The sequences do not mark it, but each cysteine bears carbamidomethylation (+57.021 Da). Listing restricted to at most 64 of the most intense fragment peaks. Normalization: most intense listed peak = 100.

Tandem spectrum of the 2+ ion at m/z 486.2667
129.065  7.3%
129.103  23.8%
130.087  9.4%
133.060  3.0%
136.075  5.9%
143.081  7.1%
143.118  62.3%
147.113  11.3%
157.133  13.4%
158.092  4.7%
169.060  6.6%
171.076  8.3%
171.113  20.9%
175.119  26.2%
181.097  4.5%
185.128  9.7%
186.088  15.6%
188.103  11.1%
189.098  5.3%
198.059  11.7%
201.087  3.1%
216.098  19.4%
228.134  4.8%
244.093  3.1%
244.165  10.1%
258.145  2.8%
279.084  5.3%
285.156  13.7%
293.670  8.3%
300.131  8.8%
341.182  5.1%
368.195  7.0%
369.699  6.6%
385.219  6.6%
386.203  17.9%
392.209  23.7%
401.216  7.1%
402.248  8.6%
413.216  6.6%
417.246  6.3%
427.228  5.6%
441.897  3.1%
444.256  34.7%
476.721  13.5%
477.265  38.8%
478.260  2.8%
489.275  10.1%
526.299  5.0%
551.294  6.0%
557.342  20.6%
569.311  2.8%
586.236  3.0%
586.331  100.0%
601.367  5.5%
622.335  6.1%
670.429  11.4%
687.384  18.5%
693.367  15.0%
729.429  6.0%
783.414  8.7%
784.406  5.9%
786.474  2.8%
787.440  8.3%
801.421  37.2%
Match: GINTPSLNR (confidence 99%)
Chemical formula: C40H70N14O14; Precursor mass error: -0.8 ppm; Share of listed intensity explained: 56%; Bonds covered: 6 of 8; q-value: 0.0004; Taxon: Dictyostelium discoideum; Order taken from the database: G1-I2, L7-N8
Fragment ions:
y5+	586.331
a2+	143.118
prec-H2O++	477.265
y7+	801.421
y1+	175.119
y7-H2O++	392.209
b2+	171.113
int NT	216.098
y6+	687.384
b4+	386.203
b3+	285.156
int NT-CO	188.103
y4+	489.275
y7-H2O+	783.414
y3+	402.248
y5++	293.670
y7++	401.216
b4-H2O+	368.195
y3-NH3+	385.219
int IN	228.134
y1-NH3+	158.092

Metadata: Taxon: Dictyostelium discoideum. Sample conditions: strain: AX3; genotype: wild type; treatment: immunoprecipitation with anti-O-Ser-fucose antibody; extract: anti-FOS immunoprecipitate. Protease used: trypsin. Instrument: Q Exactive Plus, HCD.